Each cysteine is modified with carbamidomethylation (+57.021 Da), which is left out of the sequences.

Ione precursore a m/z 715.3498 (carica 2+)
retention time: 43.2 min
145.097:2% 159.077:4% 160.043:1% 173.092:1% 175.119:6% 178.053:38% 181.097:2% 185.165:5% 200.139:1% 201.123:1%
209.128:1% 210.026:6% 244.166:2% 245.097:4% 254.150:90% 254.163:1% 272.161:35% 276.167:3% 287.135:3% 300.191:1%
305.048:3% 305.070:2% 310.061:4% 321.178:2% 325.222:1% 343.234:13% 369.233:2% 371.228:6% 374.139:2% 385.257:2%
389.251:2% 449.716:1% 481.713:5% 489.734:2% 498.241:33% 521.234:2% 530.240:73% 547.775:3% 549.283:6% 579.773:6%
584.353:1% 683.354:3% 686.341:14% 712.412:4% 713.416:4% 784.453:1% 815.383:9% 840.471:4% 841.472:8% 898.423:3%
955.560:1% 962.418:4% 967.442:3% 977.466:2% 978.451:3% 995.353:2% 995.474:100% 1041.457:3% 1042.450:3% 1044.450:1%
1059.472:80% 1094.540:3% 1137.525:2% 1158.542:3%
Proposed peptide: ASLVPM(ox)EHCITR
Match confidence: confident, 99%
PTMs: oxidation on M6
Share of listed intensity explained: 82%
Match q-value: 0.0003
Species: Mus musculus
Peak identities:
- 995.474: y8-CH4SO
- 254.150: b3-H2O
- 1059.472: y8
- 530.240: y8²⁺
- 272.161: b3
- 498.241: y8-CH4SO²⁺
- 686.341: y5
- 343.234: a4
- 815.383: y6
- 371.228: b4
- 175.119: y1
- 579.773: y9²⁺
- 549.283: y4
- 481.713: y7²⁺
- 245.097: internal PM(ox)
- 159.077: b2
- 962.418: y7
- 898.423: y7-CH4SO
- 1158.542: y9
- 1094.540: y9-CH4SO
- 1042.450: y8-NH3
- 547.775: y9-CH4SO²⁺
- 683.354: p-CH4SO²⁺
- 1041.457: b9
- 276.167: y2
- 521.234: b9²⁺
- 374.139: internal PM(ox)E
- 389.251: y3
- 244.166: a3
- 449.716: y7-CH4SO²⁺
- 300.191: internal SLV
- 201.123: internal SL

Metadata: Sample from Mus musculus. Proteolysis: trypsin. The instrument in this experiment was Q Exactive HF; ions were fragmented by HCD.